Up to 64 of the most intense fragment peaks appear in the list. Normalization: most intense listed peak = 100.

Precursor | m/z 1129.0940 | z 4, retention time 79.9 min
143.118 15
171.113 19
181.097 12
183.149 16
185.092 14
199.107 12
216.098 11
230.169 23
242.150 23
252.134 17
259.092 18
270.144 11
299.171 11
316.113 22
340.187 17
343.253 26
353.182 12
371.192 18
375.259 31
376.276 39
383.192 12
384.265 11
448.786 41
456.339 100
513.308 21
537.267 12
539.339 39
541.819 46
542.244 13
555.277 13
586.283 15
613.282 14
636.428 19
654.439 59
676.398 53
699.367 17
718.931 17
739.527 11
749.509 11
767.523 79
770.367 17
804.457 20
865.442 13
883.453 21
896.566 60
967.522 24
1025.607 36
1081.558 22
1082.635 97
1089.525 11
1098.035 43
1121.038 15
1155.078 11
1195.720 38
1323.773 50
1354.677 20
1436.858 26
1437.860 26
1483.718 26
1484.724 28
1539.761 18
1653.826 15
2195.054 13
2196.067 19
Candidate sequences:
1. (tmt)-IIPTLEEGLQLPSPTATSQLPLESDAVEC(cam)LNYQHYK(tmt) (99%)
Precursor mass error: -0.8 ppm | Bonds covered: 20 of 35 | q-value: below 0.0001 | Protein: Heterogeneous nuclear ribonucleoprotein K (Hnrnpk, P61979) | Taxon: Mus musculus | Measured neutral mass: 4512.347 Da | Order not shown by the fragments: P3-T4, P12-L20, P21-D25, A26-V27, C29-L30
Peaks accounted for: 143.118 -> int. GL-28 | 171.113 -> int. GL | 181.097 -> int. PT-18 | 185.092 -> int. PS | 199.107 -> int. PT | 216.098 -> int. SQ | 230.169 -> cleaved tag | 242.150 -> int. LQ | 252.134 -> int. PTA-18 | 259.092 -> int. EE | 270.144 -> int. PTA | 299.171 -> int. GLQ | 316.113 -> int. EEG | 340.187 -> int. PLE | 343.253 -> b1 | 371.192 -> int. PTAT | 376.276 -> y1 | 383.192 -> int. PSPT | 456.339 -> b2 | 539.339 -> y2 | 542.244 -> int. PLESD | 555.277 -> int. PSPTAT | 586.283 -> int. PTATSQ | 613.282 -> int. PLESDA | 636.428 -> b4-18 | 654.439 -> b4 | 676.398 -> y3 | 739.527 -> a5 | 749.509 -> b5-18 | 767.523 -> b5 | 804.457 -> y4 | 896.566 -> b6 | 967.522 -> y5 | 1025.607 -> b7 | 1081.558 -> y6 | 1082.635 -> b8 | 1089.525 -> y16-17^2 | 1098.035 -> y16^2 | 1195.720 -> b9 | 1323.773 -> b10 | 1354.677 -> y8 | 1436.858 -> b11 | 1437.860 -> b11 isotope | 1483.718 -> y9 | 1484.724 -> y9 isotope | 1653.826 -> y11 | 2195.054 -> y16 | 2196.067 -> y16 isotope

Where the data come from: The sample was taken from Mus musculus. Recorded for this sample: strain: C57BL/6N; sex: male and female mixed in TMT set. Proteolysis was carried out with trypsin. These are HCD spectra acquired on Orbitrap Exploris 240.